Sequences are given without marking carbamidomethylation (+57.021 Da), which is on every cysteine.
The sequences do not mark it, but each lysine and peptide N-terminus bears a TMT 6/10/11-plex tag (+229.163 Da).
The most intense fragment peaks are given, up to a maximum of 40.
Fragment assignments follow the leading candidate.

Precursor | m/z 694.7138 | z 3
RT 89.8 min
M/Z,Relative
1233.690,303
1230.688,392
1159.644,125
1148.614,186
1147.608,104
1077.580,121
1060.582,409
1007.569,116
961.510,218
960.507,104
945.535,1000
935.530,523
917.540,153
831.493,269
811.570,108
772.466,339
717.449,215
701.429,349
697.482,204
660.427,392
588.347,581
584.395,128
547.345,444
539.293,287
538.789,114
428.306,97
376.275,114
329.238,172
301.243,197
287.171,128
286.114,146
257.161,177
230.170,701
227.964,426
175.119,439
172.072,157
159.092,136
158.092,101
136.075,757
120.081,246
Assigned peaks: 175.119 = y_1 | 588.347 = y_6 | 701.429 = y_7 | 772.466 = y_8 | 935.530 = y_9 | 547.345 = b_3 | 660.427 = b_4 | 717.449 = b_5 | 831.493 = b_7 | 945.535 = b_8 | 1147.608 = b_10 | 158.092 = y_1-NH3 | 257.161 = y_2-NH3 | 917.540 = a_8 | 172.072 = int. GN | 286.114 = int. GGGN | 120.081 = immonium F | 136.075 = immonium Y | 230.170 = whole tag
Assignment: IGFIGGGNMAYAIGSGLVR
Estimated probability: 0.99
Not ruled out: -
Modified residues: only the fixed ones
Elemental formula: C91[13C]4H153N24[15N]O25S
Mass error: -4.8 ppm
Intensity explained: 63%
Cleavages seen: 10 of 18
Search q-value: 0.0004
Source protein: Pyrroline-5-carboxylate reductase (P5cr, Q6NP47)
Order taken from the database: I1-F3, M9-A10, G14-V18

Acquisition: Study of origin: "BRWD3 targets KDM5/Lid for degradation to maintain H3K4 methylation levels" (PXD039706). In terms of species, the sample is from Drosophila melanogaster. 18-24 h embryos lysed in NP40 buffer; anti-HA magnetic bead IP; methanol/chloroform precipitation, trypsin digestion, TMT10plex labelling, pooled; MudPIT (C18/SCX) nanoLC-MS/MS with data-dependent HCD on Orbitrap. Sample conditions: material: embryos; time: 18-24 h after egg laying; extract: anti-HA immunoprecipitation; mixed conditions: BRWD3-HA IP and Oregon-R control IP, 3 replicates each. Proteins were cut into peptides with trypsin. Instrument and fragmentation method: Orbitrap Fusion, HCD.